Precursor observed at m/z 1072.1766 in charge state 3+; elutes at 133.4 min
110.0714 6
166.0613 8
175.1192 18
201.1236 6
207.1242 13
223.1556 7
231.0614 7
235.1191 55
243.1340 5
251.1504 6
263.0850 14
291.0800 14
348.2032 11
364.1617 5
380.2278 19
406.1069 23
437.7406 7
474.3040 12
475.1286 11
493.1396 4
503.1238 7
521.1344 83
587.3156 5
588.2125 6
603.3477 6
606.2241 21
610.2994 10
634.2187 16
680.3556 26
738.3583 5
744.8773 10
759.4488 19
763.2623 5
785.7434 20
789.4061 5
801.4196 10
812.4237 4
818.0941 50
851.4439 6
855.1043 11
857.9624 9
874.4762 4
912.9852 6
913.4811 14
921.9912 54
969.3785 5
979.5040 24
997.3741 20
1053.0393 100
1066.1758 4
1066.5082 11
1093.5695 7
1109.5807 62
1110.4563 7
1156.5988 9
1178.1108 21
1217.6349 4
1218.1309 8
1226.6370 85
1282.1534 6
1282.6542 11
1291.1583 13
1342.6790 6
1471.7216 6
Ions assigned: 175.1192: y1 +R, 474.3040: y4 +LSV, 603.3477: y5 +E, 759.4488: y6 +R, 380.2278: y6(2+), 874.4762: y7 +D, 437.7406: y7(2+), 587.3156: y10(2+) +GLE, 680.3556: y11(2+) +W, 744.8773: y12(2+) +E, 801.4196: y13(2+) +I, 857.9624: y14(2+) +L, 921.9912: y15(2+) +Q, 979.5040: y16(2+) +D, 1053.0393: y17(2+) +F, 1109.5807: y18(2+) +I, 1178.1108: y19(2+) +H, 1226.6370: y20(2+) +P, 1291.1583: y21(2+) +E, 291.0800: b2 +C[Pyro-carbamidomethyl]F, 406.1069: b3 +D, 521.1344: b4 +D, 634.2187: b5 +I, 763.2623: b6 +E, 997.3741: b8 +PH, 1110.4563: b9 +I, 1156.5988: y10-NH3, 1342.6790: y11-NH3, 1471.7216: y12-NH3, 912.9852: y15-H2O(2+), 913.4811: y15-NH3(2+), 1217.6349: y20-H2O(2+), 1218.1309: y20-NH3(2+), 1282.1534: y21-H2O(2+), 1282.6542: y21-NH3(2+), 503.1238: b4-H2O, 263.0850: a2, 493.1396: a4, 606.2241: a5, 969.3785: a8, 1066.1758: precursor-H2O(3+), 1066.5082: precursor-NH3(3+), 201.1236: int. LS, 207.1242: int. PH-CO, 223.1556: int. HI-CO, 231.0614: int. DD, 235.1191: int. PH, 243.1340: int. IE, 251.1504: int. HI, 348.2032: int. PHI, 364.1617: int. EPH, 610.2994: int. PHIFD, 738.3583: int. PHIFDQ, 110.0714: Imm-H
Possible sequences:
1. C[Pyro-carbamidomethyl]FDDIEPHIFDQLIEWGLEDRELSVR 0.75
Precursor neutral mass: 3213.508 Da

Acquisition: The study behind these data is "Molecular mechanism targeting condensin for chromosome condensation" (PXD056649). This one is from Saccharomyces cerevisiae. Sample conditions: material: recombinant full-length Sgo1 with condensin holo-complex; treatment: BS3 crosslinking; extract: gel band, GluC then trypsin digest. The protease here was trypsin. The spectra were recorded on Orbitrap Fusion Lumos.